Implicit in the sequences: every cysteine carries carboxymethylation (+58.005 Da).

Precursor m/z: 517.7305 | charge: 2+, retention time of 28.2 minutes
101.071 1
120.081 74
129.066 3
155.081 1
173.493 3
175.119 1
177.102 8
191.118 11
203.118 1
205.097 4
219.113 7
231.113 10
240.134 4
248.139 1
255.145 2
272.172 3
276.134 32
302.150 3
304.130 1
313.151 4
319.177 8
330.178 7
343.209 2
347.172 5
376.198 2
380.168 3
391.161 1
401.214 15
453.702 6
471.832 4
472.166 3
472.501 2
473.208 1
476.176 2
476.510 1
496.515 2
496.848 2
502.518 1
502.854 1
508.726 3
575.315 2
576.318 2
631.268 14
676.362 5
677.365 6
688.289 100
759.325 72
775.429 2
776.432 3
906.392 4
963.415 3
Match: unassigned
Precursor neutral mass: 1033.446 Da

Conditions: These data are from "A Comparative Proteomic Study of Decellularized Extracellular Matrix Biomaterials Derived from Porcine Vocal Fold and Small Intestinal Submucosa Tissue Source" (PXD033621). The sample comes from Sus scrofa. Experimental condition: material: vocal fold; treatment: decellularized. Cleavage enzyme: trypsin. Tandem mass spectra were obtained on Orbitrap Fusion.